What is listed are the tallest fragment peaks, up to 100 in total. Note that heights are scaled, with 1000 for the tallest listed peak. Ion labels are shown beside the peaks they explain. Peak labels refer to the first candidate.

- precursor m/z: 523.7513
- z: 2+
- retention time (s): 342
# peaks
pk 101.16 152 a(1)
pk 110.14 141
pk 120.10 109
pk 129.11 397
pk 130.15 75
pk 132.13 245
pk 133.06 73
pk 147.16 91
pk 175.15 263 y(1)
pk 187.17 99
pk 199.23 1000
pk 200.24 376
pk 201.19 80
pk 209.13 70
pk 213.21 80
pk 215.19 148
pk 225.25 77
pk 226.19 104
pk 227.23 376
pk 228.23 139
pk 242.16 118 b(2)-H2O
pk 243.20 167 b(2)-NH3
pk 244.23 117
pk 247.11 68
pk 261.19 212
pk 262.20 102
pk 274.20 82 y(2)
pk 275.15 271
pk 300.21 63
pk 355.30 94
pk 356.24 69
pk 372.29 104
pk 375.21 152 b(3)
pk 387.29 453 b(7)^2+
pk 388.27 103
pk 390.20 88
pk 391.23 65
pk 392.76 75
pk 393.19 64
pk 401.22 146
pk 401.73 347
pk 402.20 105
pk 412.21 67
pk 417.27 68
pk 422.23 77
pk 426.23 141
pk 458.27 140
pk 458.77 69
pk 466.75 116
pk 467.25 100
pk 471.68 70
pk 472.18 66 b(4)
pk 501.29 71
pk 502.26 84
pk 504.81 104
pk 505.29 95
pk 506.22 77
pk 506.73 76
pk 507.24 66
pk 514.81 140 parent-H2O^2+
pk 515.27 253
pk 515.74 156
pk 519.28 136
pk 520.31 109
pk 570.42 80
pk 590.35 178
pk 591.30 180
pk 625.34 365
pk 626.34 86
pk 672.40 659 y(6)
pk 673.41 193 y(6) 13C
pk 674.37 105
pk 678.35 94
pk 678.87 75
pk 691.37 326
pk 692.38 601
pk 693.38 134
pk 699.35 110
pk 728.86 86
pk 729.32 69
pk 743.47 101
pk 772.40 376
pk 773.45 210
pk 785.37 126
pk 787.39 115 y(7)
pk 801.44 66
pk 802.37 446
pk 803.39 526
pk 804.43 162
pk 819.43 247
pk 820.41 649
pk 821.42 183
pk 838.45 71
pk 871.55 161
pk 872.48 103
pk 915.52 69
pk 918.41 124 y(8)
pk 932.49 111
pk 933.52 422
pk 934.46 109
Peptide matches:
  KMDPGDEVR: 98%
Chemical formula: C42H71N13O16S; Theoretical neutral mass: 1045.4862 Da; Intensity explained: 16%; Bonds covered: 6 of 8; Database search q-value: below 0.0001; Protein's organism: Nitrosopumilus maritimus; Observed mass: 1045.488 Da

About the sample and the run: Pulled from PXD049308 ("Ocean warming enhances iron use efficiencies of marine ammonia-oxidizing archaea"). Taxonomy: Nitrosopumilus maritimus SCM1. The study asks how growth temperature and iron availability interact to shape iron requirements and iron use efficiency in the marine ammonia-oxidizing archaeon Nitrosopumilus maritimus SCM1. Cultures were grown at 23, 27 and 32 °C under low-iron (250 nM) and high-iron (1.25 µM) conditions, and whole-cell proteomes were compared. Recorded for this sample: strain: SCM1; material: whole cells; medium: trace metal clean medium with 1 mM ammonia. The protease here was trypsin. Recorded on Orbitrap Fusion. Expect fragment mass errors of up to 0.5 m/z.